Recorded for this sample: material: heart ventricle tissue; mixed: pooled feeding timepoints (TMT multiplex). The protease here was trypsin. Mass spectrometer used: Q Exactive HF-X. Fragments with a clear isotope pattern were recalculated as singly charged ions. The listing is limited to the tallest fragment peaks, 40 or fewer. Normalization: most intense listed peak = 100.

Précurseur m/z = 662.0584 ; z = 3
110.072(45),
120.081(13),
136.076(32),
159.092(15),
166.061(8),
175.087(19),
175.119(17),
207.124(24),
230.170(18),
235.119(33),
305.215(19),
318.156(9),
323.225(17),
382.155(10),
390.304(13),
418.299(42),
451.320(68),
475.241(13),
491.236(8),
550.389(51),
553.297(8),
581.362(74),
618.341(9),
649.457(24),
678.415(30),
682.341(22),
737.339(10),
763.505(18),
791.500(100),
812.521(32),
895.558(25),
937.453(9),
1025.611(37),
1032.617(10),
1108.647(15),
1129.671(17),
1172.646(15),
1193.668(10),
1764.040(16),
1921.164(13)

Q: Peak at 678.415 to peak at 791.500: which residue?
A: Subtraction gives 113.085, which matches the residue mass of leucine or isoleucine (L/I) (113.084).

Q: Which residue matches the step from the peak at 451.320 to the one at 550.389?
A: They sit 99.069 apart, and that matches valine (V) (residue mass 99.068).

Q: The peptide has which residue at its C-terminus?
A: K, that is, lysine.

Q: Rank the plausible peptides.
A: [TMTpro]-IYPLPHM[Oxidation]YVVK[TMTpro] (confidence 99%)

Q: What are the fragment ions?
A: b4 791.500, b2 581.362, y1 451.320, y2 550.389, imm. H 110.072, b1 418.299, b6 1025.611, internal PH 235.119, imm. Y 136.076, y4 812.521, b3 678.415, y5-CH4SO 895.558, y3 649.457, internal PH-CO 207.124, tag ion 305.215, a4 763.505, y7-CH4SO 1129.671, b7 1172.646, b7-CH4SO 1108.647, a1 390.304, y6-CH4SO 1032.617, internal PHM[Oxidation] 382.155, y7 1193.668

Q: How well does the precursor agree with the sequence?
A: The m/z should be 662.0577 in theory, so the error is +1.1 ppm.

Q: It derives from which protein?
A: Succinate dehydrogenase [ubiquinone] iron-sulfur subunit, mitochondrial (SDHB, A0A9F2R9W7), residues 57 to 67.